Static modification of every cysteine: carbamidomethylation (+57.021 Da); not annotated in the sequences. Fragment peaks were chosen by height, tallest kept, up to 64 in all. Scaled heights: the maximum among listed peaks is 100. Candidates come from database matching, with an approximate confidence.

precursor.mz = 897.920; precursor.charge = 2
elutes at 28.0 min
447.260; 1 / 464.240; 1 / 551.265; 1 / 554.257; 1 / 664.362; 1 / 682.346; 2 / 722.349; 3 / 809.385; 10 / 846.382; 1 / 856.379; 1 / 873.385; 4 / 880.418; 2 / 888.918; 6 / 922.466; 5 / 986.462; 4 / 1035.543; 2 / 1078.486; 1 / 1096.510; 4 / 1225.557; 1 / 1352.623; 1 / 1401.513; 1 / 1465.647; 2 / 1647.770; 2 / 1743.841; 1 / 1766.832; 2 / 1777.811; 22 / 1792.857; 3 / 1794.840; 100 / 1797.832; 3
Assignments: y3 +WMK = 464.240, y4 +S = 551.265, y9 = 1096.510, y11 +QQ = 1352.623, y9-H2O = 1078.486, b5-NH3 = 554.257, parent-H2O++ = 888.918, parent = 1794.840
Top candidate: QSLNQQSDETLSWMK, 90%
Monoisotopic mass: 1793.8254 Da
Share of listed intensity explained: 61%
Backbone bonds with an ion: 4 of 14
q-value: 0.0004
Measured neutral mass: 1793.825 Da

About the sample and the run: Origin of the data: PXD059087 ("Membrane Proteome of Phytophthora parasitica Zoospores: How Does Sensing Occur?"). Biological source: Phytophthora nicotianae. Conditions of this sample: material: zoospore flagella membrane fraction; time: zoospore stage; medium: V8 liquid medium, then 2% water agar for 7 days, zoospores released in water; extract: membrane-enriched (Mem-PER), SDS-PAGE gel band in-gel tryptic digest. Cleavage enzyme: trypsin. Tandem mass spectra were obtained on timsTOF Pro.